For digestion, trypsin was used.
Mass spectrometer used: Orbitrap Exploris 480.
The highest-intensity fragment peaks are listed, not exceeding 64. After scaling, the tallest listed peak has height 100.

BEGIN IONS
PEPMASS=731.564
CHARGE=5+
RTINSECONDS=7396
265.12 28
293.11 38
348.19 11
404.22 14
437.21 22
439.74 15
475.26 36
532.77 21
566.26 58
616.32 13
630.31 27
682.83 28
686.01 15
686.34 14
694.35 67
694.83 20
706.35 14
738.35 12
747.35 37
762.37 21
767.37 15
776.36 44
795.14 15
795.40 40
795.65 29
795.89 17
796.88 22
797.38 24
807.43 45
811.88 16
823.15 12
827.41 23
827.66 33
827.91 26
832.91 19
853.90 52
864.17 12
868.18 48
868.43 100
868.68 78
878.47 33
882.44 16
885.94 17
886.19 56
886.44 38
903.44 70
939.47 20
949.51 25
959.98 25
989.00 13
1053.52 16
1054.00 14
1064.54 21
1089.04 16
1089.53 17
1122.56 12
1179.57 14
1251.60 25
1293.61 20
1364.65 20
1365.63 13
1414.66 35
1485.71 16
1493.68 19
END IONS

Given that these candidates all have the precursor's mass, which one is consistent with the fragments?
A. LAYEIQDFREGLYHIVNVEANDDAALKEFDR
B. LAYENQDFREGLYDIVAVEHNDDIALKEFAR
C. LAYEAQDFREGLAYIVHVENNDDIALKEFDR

(A)

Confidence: very high
Annotated peaks: 437.21 y3, 566.26 y4, 694.35 y5, 807.43 y6, 404.22 y6^2, 878.47 y7, 439.74 y7^2, 949.51 y8, 475.26 y8^2, 1064.54 y9, 532.77 y9^2, 1179.57 y10, 1293.61 y11, 1364.65 y12, 682.83 y12^2, 1493.68 y13, 747.35 y13^2, 796.88 y14^2, 853.90 y15^2, 903.44 y16^2, 959.98 y17^2, 686.01 y18^3, 348.19 b3, 868.43 b14^2, 738.35 y13-H2O^2, 265.12 int YE-CO, 293.11 int YE, 797.38 y14^2 M+1